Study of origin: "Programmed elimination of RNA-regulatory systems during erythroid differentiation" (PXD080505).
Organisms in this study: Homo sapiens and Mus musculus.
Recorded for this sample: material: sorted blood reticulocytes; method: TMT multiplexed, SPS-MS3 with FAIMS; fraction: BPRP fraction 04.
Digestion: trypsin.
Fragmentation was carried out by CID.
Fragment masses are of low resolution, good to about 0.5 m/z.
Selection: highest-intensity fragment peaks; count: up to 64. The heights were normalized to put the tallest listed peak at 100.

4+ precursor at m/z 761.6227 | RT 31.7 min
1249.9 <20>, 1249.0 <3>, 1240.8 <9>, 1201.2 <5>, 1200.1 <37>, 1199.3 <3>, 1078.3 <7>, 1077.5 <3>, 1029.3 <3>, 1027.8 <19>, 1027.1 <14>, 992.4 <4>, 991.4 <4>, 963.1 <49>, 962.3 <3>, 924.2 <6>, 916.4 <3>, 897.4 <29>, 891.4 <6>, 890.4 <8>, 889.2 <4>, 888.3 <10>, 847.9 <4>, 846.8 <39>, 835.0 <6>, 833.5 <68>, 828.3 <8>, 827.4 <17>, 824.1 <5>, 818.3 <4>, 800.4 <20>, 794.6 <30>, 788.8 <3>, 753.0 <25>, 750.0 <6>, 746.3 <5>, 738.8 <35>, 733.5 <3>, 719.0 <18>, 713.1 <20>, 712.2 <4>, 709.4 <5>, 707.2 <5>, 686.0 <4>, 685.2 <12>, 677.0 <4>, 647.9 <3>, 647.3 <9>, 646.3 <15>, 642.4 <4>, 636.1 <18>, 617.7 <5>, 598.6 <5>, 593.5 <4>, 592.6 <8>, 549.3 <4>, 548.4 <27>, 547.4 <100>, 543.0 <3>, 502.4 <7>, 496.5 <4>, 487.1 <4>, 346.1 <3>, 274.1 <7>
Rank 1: (+229.16)-LAETEETDK(+229.16)SETMETEDVPTSSR
Confidence: firm
Other possibilities: none found
Mods: a TMT 6/10/11-plex tag on the N-terminus and a TMT 6/10/11-plex tag on K9
Elemental formula: C119[13C]8H209N29[15N]2O52S
Theoretical neutral mass: 3042.4593 Da
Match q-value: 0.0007
Precursor neutral mass: 3042.462 Da
Peak identities: 547.4 [y5] | 274.1 [y5^2+] | 646.3 [y6] | 890.4 [y8] | 991.4 [y9] | 677.0 [y12^2+] | 738.8 [b9^2+] | 846.8 [b11^2+] | 897.4 [b12^2+] | 1027.1 [b14^2+] | 1077.5 [b15^2+] | 1249.0 [b18^2+] | 548.4 [y5 isotope] | 891.4 [y8 isotope]